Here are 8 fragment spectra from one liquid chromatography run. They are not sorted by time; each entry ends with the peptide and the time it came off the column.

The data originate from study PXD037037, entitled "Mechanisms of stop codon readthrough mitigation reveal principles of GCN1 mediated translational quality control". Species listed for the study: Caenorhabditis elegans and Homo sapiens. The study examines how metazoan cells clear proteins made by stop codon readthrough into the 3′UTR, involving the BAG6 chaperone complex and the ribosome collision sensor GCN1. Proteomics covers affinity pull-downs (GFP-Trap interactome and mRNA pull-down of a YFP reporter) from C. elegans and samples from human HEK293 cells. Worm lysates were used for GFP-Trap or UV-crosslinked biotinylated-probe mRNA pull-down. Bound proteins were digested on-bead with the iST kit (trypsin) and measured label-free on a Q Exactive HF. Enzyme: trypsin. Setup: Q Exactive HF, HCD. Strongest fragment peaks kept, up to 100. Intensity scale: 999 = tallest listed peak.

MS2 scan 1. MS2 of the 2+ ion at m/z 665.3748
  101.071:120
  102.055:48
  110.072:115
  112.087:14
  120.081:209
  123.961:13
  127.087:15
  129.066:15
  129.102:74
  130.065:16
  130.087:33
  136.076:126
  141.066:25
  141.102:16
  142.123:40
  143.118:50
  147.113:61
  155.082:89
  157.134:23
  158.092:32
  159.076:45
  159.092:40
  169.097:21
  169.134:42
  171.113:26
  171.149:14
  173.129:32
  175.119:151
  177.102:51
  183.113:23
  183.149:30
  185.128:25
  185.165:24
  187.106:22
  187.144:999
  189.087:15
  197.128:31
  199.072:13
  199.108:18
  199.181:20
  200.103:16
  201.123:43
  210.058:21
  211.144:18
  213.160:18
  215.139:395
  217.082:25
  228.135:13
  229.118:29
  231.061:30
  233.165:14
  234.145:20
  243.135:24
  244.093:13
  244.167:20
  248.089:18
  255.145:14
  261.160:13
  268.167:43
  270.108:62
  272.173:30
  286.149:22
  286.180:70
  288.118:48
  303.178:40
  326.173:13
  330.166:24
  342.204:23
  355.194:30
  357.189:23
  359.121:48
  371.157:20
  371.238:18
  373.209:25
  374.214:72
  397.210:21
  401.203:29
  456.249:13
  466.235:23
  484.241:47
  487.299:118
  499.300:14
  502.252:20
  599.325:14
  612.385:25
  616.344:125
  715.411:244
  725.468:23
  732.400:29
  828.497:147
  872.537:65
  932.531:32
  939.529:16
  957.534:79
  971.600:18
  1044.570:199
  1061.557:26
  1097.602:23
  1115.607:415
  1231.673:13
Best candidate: TIASEIVELAQR
P(correct): 0.99
Lower-ranked matches: nothing close
Fragment assignments: 175.12: y1 | 303.18: y2 | 374.21: y3 | 487.30: y4 | 616.34: y5 | 715.41: y6 | 828.50: y7 | 957.53: y8 | 1044.57: y9 | 1115.61: y10 | 215.14: b2 | 286.18: b3 | 373.21: b4 | 502.25: b5 | 158.09: y1-17 | 286.15: y2-17 | 357.19: y3-17 | 939.53: y8-18 | 1097.60: y10-18 | 197.13: b2-18 | 268.17: b3-18 | 355.19: b4-18 | 484.24: b5-18 | 187.14: a2 | 141.07: internal AS-18 | 157.13: internal IA-28 | 159.08: internal AS | 185.13: internal IA | 185.17: internal IV-28 | 189.09: internal SE-28 | 199.07: internal SE-18 | 200.10: internal AQ | 201.12: internal VE-28 | 213.16: internal IV | 217.08: internal SE | 229.12: internal VE | 243.14: internal EI | 270.11: internal ASE-18 | 288.12: internal ASE | 330.17: internal SEI | 342.20: internal EIV | 401.20: internal IASE | 101.07: imm(Q) | 102.06: imm(E) | 112.09: imm(R-17)
Eluted at 140.4 min

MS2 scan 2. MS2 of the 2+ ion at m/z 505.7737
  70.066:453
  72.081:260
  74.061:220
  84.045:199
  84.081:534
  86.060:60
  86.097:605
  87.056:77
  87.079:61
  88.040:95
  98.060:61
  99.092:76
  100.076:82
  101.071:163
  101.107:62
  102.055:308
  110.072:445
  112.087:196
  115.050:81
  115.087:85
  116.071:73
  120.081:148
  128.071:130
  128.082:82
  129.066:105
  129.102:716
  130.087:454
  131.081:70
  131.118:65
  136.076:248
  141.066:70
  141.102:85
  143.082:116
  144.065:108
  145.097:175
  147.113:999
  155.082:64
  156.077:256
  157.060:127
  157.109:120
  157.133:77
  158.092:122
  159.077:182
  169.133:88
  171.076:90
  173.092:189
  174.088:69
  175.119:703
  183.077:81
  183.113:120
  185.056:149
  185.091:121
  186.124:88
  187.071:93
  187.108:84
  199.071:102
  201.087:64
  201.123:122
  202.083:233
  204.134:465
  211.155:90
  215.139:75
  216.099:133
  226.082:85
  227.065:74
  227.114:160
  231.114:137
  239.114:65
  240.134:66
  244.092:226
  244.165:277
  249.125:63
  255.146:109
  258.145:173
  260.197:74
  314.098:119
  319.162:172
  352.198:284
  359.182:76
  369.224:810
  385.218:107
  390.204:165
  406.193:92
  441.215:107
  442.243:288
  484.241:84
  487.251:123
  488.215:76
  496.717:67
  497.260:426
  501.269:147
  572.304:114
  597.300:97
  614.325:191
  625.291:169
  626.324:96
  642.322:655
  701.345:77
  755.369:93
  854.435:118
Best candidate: RVEAGEPPR
P(correct): 0.98
Lower-ranked matches: nothing close
Fragment assignments: 175.12: y1 | 369.22: y3 | 626.32: y6 | 755.37: y7 | 854.44: y8 | 385.22: b3 | 642.32: b6 | 157.11: y1-18 | 158.09: y1-17 | 255.15: y2-17 | 352.20: y3-17 | 625.29: b6-17 | 614.33: a6 | 497.26: precursor-17^2+ | 70.07: imm(P) | 72.08: imm(V) | 84.05: imm(E-18) | 102.06: imm(E) | 112.09: imm(R-17)
Eluted at 15.1 min

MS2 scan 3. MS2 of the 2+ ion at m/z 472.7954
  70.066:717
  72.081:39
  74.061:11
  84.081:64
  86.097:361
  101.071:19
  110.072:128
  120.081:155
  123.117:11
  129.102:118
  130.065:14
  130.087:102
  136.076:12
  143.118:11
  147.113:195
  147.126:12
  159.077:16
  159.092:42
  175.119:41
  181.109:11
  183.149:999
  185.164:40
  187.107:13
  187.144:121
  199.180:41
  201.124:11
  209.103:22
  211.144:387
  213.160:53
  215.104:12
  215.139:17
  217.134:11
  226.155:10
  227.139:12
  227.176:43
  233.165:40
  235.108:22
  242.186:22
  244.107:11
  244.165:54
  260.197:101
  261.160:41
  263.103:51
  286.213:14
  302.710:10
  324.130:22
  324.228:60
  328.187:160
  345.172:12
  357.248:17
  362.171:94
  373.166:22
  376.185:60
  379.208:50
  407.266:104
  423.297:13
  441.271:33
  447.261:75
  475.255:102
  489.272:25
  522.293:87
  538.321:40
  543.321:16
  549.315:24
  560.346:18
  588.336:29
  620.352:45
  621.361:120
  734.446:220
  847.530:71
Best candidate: PIIVDFLK
P(correct): 0.99
Lower-ranked matches: nothing close
Fragment assignments: 147.11: y1 | 260.20: y2 | 407.27: y3 | 522.29: y4 | 621.36: y5 | 734.45: y6 | 847.53: y7 | 211.14: b2 | 324.23: b3 | 423.30: b4 | 538.32: b5 | 129.10: y1-18 | 130.09: y1-17 | 242.19: y2-18 | 183.15: a2 | 185.16: internal IV-28 | 187.11: internal VD-28 | 199.18: internal II-28 | 213.16: internal IV | 215.10: internal VD | 227.18: internal II | 233.17: internal FL-28 | 235.11: internal DF-28 | 261.16: internal FL | 263.10: internal DF | 328.19: internal IVD | 362.17: internal VDF | 376.19: internal DFL | 441.27: internal IIVD | 475.26: internal IVDF | 70.07: imm(P) | 72.08: imm(V) | 84.08: imm(K-17) | 86.10: imm(L/I) | 120.08: imm(F)
Eluted at 140.2 min

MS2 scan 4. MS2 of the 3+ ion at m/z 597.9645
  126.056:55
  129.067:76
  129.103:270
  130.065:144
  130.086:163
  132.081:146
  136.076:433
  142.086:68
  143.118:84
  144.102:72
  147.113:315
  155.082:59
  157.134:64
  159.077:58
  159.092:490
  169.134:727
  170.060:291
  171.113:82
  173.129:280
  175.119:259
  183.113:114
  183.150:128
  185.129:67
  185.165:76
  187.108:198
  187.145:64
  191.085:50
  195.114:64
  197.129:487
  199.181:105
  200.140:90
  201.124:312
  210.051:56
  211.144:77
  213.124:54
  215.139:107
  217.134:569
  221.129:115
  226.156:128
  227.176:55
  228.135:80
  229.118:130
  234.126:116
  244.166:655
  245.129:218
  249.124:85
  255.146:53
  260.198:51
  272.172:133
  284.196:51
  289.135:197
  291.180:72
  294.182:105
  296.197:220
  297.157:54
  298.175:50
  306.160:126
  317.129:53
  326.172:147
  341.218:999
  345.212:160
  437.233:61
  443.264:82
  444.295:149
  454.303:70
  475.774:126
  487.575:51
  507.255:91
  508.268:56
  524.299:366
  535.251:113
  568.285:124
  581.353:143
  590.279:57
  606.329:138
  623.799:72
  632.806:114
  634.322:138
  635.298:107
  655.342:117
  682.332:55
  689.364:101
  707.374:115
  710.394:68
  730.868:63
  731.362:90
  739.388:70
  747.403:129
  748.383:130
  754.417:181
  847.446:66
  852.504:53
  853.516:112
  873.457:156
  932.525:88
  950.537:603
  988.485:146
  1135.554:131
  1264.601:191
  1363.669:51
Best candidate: LSMPVEFDYEHGLVR
P(correct): 0.99
Lower-ranked matches: nothing close
Fragment assignments: 175.12: y1 | 444.30: y4 | 581.35: y5 | 291.18: y5^2+ | 710.39: y6 | 873.46: y7 | 437.23: y7^2+ | 988.49: y8 | 1135.55: y9 | 568.29: y9^2+ | 1264.60: y10 | 632.81: y10^2+ | 1363.67: y11 | 682.33: y11^2+ | 730.87: y12^2+ | 487.58: y12^3+ | 201.12: b2 | 623.80: y10-18^2+ | 183.11: b2-18 | 173.13: a2 | 136.08: imm(Y)
Eluted at 133.9 min

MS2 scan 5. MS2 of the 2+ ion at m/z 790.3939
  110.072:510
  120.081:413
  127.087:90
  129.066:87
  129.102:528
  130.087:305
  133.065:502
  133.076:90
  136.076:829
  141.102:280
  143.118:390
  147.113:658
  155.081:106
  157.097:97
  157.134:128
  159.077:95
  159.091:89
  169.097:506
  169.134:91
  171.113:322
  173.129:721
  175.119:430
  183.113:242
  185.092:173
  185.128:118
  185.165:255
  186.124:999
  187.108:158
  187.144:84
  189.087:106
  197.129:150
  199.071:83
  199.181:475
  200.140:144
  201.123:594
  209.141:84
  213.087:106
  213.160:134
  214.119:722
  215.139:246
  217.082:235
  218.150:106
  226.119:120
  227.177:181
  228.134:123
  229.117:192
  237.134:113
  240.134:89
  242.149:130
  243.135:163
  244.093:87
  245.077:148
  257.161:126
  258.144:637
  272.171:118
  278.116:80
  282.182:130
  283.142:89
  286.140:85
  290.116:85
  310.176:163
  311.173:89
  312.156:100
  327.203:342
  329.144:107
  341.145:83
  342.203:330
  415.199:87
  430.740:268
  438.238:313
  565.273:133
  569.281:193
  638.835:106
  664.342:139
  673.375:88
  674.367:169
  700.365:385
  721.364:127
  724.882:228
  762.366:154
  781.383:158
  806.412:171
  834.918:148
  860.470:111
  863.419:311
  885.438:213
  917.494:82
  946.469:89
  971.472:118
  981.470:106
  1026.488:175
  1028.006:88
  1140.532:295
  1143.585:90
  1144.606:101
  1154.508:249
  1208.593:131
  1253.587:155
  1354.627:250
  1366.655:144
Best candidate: NVLVDNNELMGAYK
P(correct): 0.99
Lower-ranked matches: nothing close
Fragment assignments: 147.11: y1 | 310.18: y2 | 438.24: y4 | 569.28: y5 | 1154.51: y10 | 1253.59: y11 | 1366.66: y12 | 214.12: b2 | 327.20: b3 | 129.10: y1-18 | 130.09: y1-17 | 186.12: a2 | 781.38: precursor-18^2+ | 329.14: internal VDN | 136.08: imm(Y)
Eluted at 109.5 min

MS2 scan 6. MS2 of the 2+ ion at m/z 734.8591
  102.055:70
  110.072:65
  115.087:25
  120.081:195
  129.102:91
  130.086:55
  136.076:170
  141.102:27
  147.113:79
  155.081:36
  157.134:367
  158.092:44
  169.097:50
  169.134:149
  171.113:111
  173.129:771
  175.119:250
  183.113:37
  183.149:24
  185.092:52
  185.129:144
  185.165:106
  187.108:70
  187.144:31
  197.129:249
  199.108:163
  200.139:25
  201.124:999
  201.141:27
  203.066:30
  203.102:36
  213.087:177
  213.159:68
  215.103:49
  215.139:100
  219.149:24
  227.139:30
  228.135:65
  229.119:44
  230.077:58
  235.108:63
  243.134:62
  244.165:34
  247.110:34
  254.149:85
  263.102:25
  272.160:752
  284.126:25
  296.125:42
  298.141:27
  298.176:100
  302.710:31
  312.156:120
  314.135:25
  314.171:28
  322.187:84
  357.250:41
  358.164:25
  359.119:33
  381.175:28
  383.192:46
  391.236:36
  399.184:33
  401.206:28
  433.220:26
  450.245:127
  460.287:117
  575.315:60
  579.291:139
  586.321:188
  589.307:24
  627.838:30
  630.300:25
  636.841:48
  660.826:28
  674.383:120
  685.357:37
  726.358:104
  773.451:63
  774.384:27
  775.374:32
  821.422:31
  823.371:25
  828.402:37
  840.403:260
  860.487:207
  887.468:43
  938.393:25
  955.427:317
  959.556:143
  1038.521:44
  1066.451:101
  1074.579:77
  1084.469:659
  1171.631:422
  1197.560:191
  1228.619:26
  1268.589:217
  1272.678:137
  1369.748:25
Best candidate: SLAIEDNFEQFR
P(correct): 0.99
Lower-ranked matches: nothing close
Fragment assignments: 175.12: y1 | 322.19: y2 | 450.25: y3 | 579.29: y4 | 726.36: y5 | 840.40: y6 | 955.43: y7 | 1084.47: y8 | 1197.56: y9 | 1268.59: y10 | 201.12: b2 | 272.16: b3 | 158.09: y1-17 | 433.22: y3-17 | 823.37: y6-17 | 938.39: y7-17 | 1066.45: y8-18 | 183.11: b2-18 | 254.15: b3-18 | 173.13: a2 | 244.17: a3 | 157.13: internal LA-28 | 185.13: internal LA | 215.14: internal IE-28 | 230.08: internal DN | 243.13: internal IE | 314.17: internal AIE | 359.12: internal EDN | 102.06: imm(E) | 120.08: imm(F)
Eluted at 123.4 min

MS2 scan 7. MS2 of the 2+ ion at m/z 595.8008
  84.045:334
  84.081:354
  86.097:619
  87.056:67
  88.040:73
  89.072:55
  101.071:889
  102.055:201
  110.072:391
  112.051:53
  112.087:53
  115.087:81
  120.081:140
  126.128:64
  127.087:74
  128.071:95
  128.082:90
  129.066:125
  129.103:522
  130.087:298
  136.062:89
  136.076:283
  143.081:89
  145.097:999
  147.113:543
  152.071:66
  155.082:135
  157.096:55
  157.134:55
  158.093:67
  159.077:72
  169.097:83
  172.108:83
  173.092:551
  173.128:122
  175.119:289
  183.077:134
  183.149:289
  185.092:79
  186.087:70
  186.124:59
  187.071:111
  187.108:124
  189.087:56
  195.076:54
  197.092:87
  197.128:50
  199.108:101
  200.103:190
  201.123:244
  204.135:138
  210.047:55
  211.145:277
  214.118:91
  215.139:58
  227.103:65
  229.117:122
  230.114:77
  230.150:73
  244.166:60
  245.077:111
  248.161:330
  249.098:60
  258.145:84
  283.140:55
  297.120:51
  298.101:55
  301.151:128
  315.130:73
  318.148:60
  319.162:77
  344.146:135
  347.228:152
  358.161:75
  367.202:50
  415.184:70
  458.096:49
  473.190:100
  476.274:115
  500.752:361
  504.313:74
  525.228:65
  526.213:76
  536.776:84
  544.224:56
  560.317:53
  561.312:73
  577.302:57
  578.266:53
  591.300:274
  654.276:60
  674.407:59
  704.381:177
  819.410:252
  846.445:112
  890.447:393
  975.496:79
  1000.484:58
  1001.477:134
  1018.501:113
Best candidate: TAQADLDEVTK
P(correct): 0.99
Lower-ranked matches: nothing close
Fragment assignments: 147.11: y1 | 248.16: y2 | 347.23: y3 | 476.27: y4 | 591.30: y5 | 704.38: y6 | 819.41: y7 | 890.45: y8 | 1018.50: y9 | 173.09: b2 | 301.15: b3 | 129.10: y1-18 | 130.09: y1-17 | 230.15: y2-18 | 1001.48: y9-17 | 500.75: y9-18^2+ | 155.08: b2-18 | 283.14: b3-18 | 145.10: a2 | 315.13: internal QAD | 344.15: internal DLD | 358.16: internal LDE | 415.18: internal ADLD | 473.19: internal DLDE | 84.05: imm(E-18) | 84.08: imm(K-17) | 86.10: imm(L/I) | 88.04: imm(D) | 101.07: imm(Q) | 102.06: imm(E)
Eluted at 52.0 min

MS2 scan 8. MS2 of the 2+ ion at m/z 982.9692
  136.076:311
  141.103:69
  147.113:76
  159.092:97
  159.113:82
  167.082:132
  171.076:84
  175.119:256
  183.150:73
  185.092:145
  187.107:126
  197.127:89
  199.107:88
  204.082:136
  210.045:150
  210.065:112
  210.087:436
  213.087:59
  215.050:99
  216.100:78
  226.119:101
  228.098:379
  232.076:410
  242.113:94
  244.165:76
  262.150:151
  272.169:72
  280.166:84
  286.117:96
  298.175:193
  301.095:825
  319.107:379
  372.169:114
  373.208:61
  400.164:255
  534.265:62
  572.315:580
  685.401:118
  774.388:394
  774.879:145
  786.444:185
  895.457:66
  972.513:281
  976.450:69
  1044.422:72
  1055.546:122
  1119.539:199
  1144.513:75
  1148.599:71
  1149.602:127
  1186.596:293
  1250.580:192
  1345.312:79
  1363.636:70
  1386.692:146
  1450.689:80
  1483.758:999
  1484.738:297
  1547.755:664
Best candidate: AC[+57.0215]SVPSLMM[+15.9949]GETLPNVSR
P(correct): 0.95
Lower-ranked matches: nothing close
Fragment assignments: 175.12: y1 | 262.15: y2 | 572.32: y5 | 685.40: y6 | 786.44: y7 | 972.51: y9 | 1119.54: y10 | 1250.58: y11 | 1450.69: y13 | 1547.76: y14 | 774.39: y14^2+ | 232.08: b2 | 319.11: b3 | 1055.55: y10-64 | 1186.60: y11-64 | 1483.76: y14-64 | 301.10: b3-18 | 400.16: b4-18 | 204.08: a2 | 159.11: internal SV-28 | 167.08: internal PS-18 | 185.09: internal PS | 187.11: internal SV | 197.13: internal VP | 280.17: internal PSL-18 | 298.18: internal PSL
Eluted at 122.5 min